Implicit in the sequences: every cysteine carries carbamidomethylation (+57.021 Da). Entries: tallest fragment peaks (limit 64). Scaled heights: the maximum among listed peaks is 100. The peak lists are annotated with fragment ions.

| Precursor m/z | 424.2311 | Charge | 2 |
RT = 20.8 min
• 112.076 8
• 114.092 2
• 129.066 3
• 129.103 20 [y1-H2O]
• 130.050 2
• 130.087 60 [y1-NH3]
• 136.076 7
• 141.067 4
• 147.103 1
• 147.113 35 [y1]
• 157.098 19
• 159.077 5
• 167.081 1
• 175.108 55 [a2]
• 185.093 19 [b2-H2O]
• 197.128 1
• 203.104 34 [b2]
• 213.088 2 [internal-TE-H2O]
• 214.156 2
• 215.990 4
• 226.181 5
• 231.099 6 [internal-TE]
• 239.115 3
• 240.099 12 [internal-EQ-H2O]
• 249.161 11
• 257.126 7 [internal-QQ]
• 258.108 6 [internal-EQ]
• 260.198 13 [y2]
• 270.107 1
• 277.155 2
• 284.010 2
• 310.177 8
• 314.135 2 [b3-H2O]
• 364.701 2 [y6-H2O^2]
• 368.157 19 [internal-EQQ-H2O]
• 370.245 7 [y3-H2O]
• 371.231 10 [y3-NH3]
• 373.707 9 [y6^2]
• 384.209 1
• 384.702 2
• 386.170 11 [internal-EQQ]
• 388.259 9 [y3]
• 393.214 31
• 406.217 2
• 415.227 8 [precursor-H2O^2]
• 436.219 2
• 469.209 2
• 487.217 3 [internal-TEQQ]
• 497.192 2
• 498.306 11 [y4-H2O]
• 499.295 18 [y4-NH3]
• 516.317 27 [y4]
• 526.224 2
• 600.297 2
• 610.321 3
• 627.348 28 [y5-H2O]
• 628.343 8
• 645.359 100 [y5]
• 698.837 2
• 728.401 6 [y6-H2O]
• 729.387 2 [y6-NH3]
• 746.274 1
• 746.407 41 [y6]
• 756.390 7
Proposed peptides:
1. TTEQQLK [99%]
Calculated mass: 846.4447 Da
Mass error: +3.5 ppm
Bonds covered: 6 of 6
Organism: Homo sapiens
Precursor neutral mass: 846.448 Da
Stretches of unproven order: none

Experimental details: Sample species: Homo sapiens. The method of fragmentation was HCD.